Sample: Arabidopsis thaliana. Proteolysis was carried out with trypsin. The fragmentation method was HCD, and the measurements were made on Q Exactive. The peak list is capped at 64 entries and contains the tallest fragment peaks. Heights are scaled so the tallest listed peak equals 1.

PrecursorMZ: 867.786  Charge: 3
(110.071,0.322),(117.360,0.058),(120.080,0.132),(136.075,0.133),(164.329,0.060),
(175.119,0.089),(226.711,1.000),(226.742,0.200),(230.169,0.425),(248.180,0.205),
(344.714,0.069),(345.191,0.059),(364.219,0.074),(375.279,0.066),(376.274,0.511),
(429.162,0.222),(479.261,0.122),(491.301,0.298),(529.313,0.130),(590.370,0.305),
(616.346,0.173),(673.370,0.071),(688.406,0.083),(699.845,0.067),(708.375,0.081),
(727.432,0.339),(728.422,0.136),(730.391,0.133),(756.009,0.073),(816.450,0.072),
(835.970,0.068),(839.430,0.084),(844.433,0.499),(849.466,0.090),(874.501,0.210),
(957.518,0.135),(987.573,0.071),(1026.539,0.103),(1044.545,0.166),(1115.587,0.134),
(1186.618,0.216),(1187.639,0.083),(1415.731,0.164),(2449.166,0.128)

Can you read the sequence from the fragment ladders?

Precursor at m/z 867.786 and 3+, hence neutral mass 2600.336 Da.

y series read C-terminus first; origin at water plus a proton (19.018):
y1 376.274: +357.256 = K(+229.16)
y2 491.301: +115.027 = D
y3 590.370: +99.069 = V
y4 727.432: +137.062 = H
y5 874.501: +147.069 = F
y6 987.573: +113.072 = L/I
y 1415.731: +428.158 = a stretch of undetermined residues
From the final y ion to the whole peptide (MH+): 1185.61 = a stretch of undetermined residues

The b-ion series, read from the N-terminus, with a start of 1.007 (one proton):
b1 345.191: +344.184 = D with the terminal +229.16
b3 529.313: +184.122 = a gap consistent with A + L/I
b4 616.346: +87.033 = S
b5 673.370: +57.024 = G
b6 730.391: +57.021 = G
b7 844.433: +114.042 = N
b8 957.518: +113.085 = L/I
b9 1044.545: +87.027 = S
b10 1115.587: +71.042 = A
b11 1186.618: +71.031 = A

These singly charged ions give only part of the sequence: [TMT6plex]-D<gap 184.122>SGGNLSAA<gap 428.158>LFHVDK[TMT6plex]. L is written for L/I.

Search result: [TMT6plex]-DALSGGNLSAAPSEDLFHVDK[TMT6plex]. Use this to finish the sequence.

AL weighs 184.121, for the gap of 184.122.
PSED weighs 428.154, for the gap of 428.158.
Whole peptide: calculated 2600.349 Da, measured 2600.336.

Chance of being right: 0.99
Peak annotations: 110.071 imm H, 120.080 imm F, 230.169 cleaved tag, 345.191 b1, 364.219 y4²⁺, 376.274 y1, 429.162 internal PSED, 491.301 y2, 529.313 b3, 590.370 y3, 616.346 b4, 673.370 b5, 699.845 y10-NH3²⁺, 708.375 y10²⁺, 727.432 y4, 730.391 b6, 816.450 a7, 844.433 b7, 874.501 y5, 957.518 b8, 987.573 y6, 1026.539 b9-H2O, 1044.545 b9, 1115.587 b10, 1186.618 b11, 1187.639 b11 isotope, 1415.731 y10